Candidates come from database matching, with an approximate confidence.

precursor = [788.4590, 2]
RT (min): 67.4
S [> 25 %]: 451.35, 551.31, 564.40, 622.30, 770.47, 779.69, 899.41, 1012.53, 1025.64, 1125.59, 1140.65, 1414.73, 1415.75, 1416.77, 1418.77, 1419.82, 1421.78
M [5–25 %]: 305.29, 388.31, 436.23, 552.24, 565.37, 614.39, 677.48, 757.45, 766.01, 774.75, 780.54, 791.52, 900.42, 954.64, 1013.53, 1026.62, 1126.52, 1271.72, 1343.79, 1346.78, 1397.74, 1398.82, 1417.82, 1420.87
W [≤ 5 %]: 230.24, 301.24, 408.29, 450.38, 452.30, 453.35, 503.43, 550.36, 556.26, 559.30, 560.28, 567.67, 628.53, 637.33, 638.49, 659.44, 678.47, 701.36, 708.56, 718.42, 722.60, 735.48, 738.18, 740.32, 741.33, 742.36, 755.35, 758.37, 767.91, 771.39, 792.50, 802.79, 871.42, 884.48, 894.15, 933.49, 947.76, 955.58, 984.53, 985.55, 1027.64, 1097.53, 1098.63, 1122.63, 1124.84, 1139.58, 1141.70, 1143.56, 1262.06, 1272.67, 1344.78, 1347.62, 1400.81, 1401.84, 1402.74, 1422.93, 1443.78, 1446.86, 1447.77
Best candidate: [TMTpro]-MDAYNIIK[TMTpro] 0.99
Calculated mass: 1574.8987 Da
Mass error: +3.0 ppm
Matched intensity: 60%
From protein: IP17216p (RpL23a, A1A6X4)
Residues: 184-191
Precursor neutral mass: 1574.903 Da
Ions assigned: 451.35 y1; 564.40 y2; 677.48 y3; 791.52 y4; 954.64 y5; 1025.64 y6; 1140.65 y7; 436.23 b1; 551.31 b2; 622.30 b3; 899.41 b5; 1012.53 b6; 1125.59 b7; 659.44 y3-18; 1122.63 y7-18; 408.29 a1; 757.45 a4; 871.42 a5; 984.53 a6; 779.69 prec-18^2; 452.30 y1 isotope; 552.24 b2 isotope; 565.37 y2 isotope; 678.47 y3 isotope; 792.50 y4 isotope; 900.42 b5 isotope; 955.58 y5 isotope; 1013.53 b6 isotope; 1026.62 y6 isotope; 1126.52 b7 isotope; 1141.70 y7 isotope

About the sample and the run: Biological source: Drosophila melanogaster. Peptides were produced with trypsin as the protease. Instrument: Orbitrap Fusion Lumos, CID. Fragment m/z values are accurate only to about 0.5.